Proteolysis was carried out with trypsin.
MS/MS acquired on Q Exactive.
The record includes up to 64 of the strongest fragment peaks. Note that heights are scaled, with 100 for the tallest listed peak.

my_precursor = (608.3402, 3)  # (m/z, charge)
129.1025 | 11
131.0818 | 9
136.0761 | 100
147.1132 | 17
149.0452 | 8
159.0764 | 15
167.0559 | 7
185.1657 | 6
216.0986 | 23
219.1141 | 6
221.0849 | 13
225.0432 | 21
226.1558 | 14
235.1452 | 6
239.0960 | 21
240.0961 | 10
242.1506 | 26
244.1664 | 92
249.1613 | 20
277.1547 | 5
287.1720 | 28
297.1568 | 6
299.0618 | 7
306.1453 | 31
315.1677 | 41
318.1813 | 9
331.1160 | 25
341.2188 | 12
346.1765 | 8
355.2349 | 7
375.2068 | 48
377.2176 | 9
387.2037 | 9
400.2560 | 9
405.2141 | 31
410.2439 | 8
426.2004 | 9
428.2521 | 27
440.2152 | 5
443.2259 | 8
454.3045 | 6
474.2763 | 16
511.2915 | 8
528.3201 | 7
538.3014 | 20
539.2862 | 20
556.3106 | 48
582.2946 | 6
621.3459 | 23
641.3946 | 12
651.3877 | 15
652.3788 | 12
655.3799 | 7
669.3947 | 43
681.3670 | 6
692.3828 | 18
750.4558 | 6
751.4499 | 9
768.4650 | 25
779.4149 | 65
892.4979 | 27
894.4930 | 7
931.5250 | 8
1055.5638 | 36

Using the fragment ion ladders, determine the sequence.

Given a precursor m/z of 608.3402 and a charge of 3+, the neutral mass equals 1821.999 Da.

Series: y; read from: C-terminus; start: water plus a proton (19.018):
y1 147.1132: +128.0954 = K
y2 244.1664: +97.0532 = P
y3 375.2068: +131.0404 = M
y4 474.2763: +99.0695 = V
y5 621.3459: +147.0696 = F
y6 692.3828: +71.0369 = A
y7 779.4149: +87.0321 = S
y8 892.4979: +113.0830 = L/I
y9 1055.5638: +163.0659 = Y
Gap between the last y ion and the whole peptide (MH+): 767.44 = an open gap

b ladder, starting at 1.007 for a proton, read from the N-terminus:
b2 159.0764: +158.0691 = a gap that may be A + S, or G + T (this step gives no order)
b3 216.0986: +57.0222 = G
b4 315.1677: +99.0691 = V
b5 428.2521: +113.0844 = L/I
b6 556.3106: +128.0585 = Q
b7 669.3947: +113.0841 = L/I
b8 768.4650: +99.0703 = V
b9 931.5250: +163.0600 = Y

From these steps alone: {158.0691}GVLQLVYLSAFVMPK. Mass does not tell L from I, so L stands for either.

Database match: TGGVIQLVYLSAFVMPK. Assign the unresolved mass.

158.0691 Da is TG, whose residues add up to 158.069.
Peptide mass: 1822.006 Da (calculated).

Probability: 99%
Interpreted peaks: 147.11 y1+ +K | 244.17 y2+ +P | 375.21 y3+ +M | 474.28 y4+ +V | 621.35 y5+ +F | 692.38 y6+ +A | 779.41 y7+ +S | 892.50 y8+ +L | 1055.56 y9+ +Y | 159.08 b2+ +TG | 216.10 b3+ +G | 315.17 b4+ +V | 428.25 b5+ +I | 556.31 b6+ +Q | 669.39 b7+ +L | 768.47 b8+ +V | 931.53 b9+ +Y | 129.10 y1-H2O+ | 226.16 y2-H2O+ | 297.16 b4-H2O+ | 410.24 b5-H2O+ | 538.30 b6-H2O+ | 539.29 b6-NH3+ | 651.39 b7-H2O+ | 750.46 b8-H2O+ | 131.08 a2+ | 287.17 a4+ | 400.26 a5+ | 219.11 int AF | 242.15 int IQ | 249.16 int YL-CO | 277.15 int YL | 306.15 int SAF | 318.18 int AFV | 341.22 int VIQ | 355.23 int IQL | 405.21 int SAFV | 454.30 int VIQL | 136.08 imm Y